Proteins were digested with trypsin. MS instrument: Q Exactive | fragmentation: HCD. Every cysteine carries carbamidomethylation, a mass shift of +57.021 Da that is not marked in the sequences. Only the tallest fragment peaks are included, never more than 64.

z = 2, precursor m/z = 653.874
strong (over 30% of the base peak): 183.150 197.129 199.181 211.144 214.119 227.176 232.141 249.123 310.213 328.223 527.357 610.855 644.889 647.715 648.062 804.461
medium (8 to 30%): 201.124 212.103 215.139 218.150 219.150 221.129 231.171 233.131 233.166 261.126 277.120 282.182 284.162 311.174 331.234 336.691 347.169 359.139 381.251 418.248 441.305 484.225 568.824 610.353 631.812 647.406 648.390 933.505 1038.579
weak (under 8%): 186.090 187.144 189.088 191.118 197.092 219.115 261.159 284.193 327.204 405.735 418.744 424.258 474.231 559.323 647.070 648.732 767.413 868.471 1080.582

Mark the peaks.
199.181 (a2), 527.357 (y5), 804.461 (y8), 227.176 (b2), 310.213 (int. PVL), 331.234 (y3), 933.505 (y9), 218.150 (y2), 201.124 (y2-NH3), 381.251 (int. PVLA), 1080.582 (y10)

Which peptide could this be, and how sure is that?
LLFEGGYPVLAK - firm

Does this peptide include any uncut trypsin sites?
None were missed.

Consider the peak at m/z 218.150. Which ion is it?
The peak at m/z 218.150 comes from y2, that is, the last 2 residues (AK), charge 1+.

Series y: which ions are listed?
y2, y3, y5, y8, y9 and y10.

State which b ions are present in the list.
b2.